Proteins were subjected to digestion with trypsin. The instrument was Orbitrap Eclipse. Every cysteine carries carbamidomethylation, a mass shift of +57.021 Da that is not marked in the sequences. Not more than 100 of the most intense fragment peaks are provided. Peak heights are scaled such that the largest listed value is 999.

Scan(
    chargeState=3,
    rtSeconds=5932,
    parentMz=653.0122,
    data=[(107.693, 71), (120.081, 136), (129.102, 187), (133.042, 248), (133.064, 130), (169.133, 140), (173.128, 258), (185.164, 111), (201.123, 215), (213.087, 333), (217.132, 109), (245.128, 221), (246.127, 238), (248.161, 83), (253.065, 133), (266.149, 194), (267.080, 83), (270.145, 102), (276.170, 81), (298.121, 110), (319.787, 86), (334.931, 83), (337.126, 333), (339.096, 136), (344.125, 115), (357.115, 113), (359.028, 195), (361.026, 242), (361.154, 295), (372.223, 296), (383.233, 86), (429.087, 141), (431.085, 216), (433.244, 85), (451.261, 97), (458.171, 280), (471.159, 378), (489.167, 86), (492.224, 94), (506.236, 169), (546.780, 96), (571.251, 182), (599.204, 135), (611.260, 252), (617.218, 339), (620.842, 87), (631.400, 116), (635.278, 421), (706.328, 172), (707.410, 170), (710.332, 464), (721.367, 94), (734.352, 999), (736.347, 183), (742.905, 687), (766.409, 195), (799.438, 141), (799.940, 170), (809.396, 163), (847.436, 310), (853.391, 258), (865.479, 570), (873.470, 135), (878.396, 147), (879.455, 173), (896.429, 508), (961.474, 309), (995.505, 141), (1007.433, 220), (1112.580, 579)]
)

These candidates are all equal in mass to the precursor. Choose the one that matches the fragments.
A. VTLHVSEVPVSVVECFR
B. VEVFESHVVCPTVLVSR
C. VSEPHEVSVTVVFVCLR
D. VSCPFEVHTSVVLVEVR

Which one? A, VTLHVSEVPVSVVECFR.

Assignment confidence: 99%
Peak labels:
ion	m/z
b8+	865.479
y7+	896.429
y5+	710.332
a2+	173.128
y4+	611.260
immonium C(cam)	133.042
b2+	201.123
b7+	766.409
y6+	809.396
y8+	995.505
immonium F	120.081
b4-H2O++	217.132
b4+	451.261
y9++	546.780
b8++	433.244